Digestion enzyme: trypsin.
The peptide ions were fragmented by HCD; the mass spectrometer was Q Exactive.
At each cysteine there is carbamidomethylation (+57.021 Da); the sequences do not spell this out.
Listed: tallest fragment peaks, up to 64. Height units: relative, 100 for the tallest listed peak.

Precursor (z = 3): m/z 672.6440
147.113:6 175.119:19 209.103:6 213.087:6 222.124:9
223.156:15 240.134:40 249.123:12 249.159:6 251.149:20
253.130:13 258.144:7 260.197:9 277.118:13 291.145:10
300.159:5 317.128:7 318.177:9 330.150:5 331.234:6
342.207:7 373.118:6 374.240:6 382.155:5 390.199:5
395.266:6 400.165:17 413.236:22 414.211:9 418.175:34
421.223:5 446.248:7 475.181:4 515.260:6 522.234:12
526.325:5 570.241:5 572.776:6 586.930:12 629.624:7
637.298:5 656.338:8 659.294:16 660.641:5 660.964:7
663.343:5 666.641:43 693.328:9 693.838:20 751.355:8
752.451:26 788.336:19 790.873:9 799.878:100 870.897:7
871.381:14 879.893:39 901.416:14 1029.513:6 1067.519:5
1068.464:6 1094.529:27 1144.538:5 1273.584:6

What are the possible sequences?
EKCPDIEDKIEHTMDR
Conf.: confident, 99%

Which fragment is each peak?
mz,ion
175.119,y1
213.087,internal PD
240.134,b2-H2O
258.144,b2
330.150,y5 2+
373.118,internal CPD
400.165,b3-H2O
418.175,b3
515.260,y8 2+
522.234,y4
570.241,internal PDIED
572.776,y9 2+
586.930,y14 3+
637.298,y10 2+
659.294,y5
666.641,parent-H2O 3+
693.838,y11 2+
751.355,y12 2+
788.336,y6
790.873,y13-H2O 2+
799.878,y13 2+
871.381,y14-NH3 2+
879.893,y14 2+
901.416,y7
1029.513,y8
1144.538,y9
1273.584,y10